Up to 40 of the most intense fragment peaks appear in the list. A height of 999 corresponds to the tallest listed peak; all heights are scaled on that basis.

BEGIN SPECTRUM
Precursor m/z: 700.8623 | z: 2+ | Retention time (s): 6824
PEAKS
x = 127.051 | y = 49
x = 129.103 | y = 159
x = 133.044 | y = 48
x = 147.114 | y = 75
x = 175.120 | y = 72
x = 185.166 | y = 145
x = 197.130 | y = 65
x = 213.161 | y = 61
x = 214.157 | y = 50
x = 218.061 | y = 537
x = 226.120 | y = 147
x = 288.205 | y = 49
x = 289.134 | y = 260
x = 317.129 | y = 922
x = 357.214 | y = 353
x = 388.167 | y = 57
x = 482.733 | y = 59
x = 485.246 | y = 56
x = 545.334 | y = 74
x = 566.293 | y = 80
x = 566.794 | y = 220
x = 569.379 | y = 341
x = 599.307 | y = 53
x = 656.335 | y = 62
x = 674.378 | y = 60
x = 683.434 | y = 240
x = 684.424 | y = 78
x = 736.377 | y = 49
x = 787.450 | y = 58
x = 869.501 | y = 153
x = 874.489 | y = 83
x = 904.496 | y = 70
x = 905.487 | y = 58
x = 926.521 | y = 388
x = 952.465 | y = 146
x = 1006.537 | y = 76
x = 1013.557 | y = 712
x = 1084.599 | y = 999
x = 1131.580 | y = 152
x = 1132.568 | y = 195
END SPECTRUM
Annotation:
175.12	y1 +R
288.21	y2 +L
569.38	y5 +PAI
869.50	y7 +WN
926.52	y8 +G
1013.56	y9 +S
1084.60	y10 +A
218.06	b2 +C(cam)G
317.13	b3 +V
388.17	b4 +A
133.04	a1
289.13	a3
Peptide candidates: {"C(cam)GVASGWNPAILR": "99%"}
PTMs: carbamidomethylation on C1 | Calculated monoisotopic mass: 1399.7031 Da | Protein's organism: Homo sapiens | Observed mass: 1399.710 Da

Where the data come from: Source species: Homo sapiens. The digesting enzyme was trypsin. Frag. method: HCD.